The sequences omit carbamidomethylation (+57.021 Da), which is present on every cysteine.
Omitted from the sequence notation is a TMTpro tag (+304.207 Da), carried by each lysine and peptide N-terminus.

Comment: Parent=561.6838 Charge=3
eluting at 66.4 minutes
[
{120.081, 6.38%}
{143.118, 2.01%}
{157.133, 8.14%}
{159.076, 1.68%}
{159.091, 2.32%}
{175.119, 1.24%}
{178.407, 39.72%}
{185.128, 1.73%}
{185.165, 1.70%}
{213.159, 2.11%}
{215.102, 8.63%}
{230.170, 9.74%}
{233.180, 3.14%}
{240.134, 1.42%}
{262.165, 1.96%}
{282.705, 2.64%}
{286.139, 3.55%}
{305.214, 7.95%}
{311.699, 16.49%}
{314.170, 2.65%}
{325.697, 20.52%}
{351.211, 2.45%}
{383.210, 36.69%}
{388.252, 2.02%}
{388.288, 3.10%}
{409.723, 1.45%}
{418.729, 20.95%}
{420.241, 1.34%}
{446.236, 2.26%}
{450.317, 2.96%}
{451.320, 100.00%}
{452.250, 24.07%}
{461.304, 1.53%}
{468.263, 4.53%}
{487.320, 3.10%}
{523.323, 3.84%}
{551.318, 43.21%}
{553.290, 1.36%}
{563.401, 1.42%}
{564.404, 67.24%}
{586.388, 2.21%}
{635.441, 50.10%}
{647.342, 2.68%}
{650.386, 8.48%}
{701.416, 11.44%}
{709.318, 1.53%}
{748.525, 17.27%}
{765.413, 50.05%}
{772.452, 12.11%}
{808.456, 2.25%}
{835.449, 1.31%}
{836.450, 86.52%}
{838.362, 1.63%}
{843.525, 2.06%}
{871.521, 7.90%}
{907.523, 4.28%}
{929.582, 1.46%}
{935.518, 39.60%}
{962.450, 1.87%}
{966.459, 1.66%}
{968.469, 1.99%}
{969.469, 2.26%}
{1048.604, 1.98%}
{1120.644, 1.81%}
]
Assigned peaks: 157.13 -> int. LA-CO | 185.13 -> int. LA | 185.17 -> int. VL-CO | 213.16 -> int. VL | 215.10 -> int. VD | 282.71 -> y2++ | 286.14 -> int. VDA | 305.21 -> intact tag | 314.17 -> int. VVD | 451.32 -> y1 | 452.25 -> b1 | 487.32 -> b2-CH4SO | 523.32 -> a2 | 551.32 -> b2 | 564.40 -> y2 | 586.39 -> b3-CH4SO | 635.44 -> y3 | 650.39 -> b3 | 701.42 -> b4-CH4SO | 748.53 -> y4 | 765.41 -> b4 | 772.45 -> b5-CH4SO | 808.46 -> a5 | 836.45 -> b5 | 871.52 -> b6-CH4SO | 907.52 -> a6 | 935.52 -> b6 | 1048.60 -> b7
Ranked matches:
1) M[Oxidation]VVDAVLAIK: 0.99
Explained intensity: 73%
Backbone bonds with an ion: 9 of 9
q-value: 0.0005
From protein: T-complex protein 1 subunit alpha (TCP1, P17987)
Location: 171-180
Taxon: Homo sapiens
Observed mass: 1682.030 Da

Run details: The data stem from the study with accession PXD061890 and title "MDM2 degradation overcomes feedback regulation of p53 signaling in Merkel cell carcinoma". Source species: Homo sapiens. Digestion enzyme: trypsin. Acquired on Orbitrap Fusion Lumos with HCD.